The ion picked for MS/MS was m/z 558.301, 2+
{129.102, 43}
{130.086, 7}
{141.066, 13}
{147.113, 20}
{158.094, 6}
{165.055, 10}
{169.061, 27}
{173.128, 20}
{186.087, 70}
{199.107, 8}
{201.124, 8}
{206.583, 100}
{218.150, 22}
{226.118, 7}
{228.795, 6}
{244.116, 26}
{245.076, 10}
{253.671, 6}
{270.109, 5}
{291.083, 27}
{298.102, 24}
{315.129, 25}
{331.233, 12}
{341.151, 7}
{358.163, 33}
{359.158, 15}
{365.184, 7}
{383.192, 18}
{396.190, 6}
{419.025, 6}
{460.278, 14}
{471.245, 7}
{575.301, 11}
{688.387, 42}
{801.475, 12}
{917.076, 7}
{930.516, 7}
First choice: ANELLDELAK, 0.99
Modifications: none
Calculated mass: 1114.5870 Da
Bond coverage: 8 of 9
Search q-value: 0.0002
Residues whose order the peaks leave open: A1-N2
Fragment annotation: 186.087 b2; 129.102 y1-18; 688.387 y6; 358.163 int(LDE); 169.061 b2-17; 315.129 b3; 298.102 b3-17; 218.150 y2; 147.113 y1; 460.278 y4; 801.475 y7; 331.233 y3; 575.301 y5; 245.076 int(DE); 201.124 y2-17; 471.245 int(ELLD); 930.516 y8; 130.086 y1-17; 158.094 a2

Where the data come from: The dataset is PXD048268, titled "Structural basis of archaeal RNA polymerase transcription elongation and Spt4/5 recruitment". Sample source (organism): Pyrococcus furiosus. The proteins had been digested by trypsin. Data were collected on Q Exactive HF.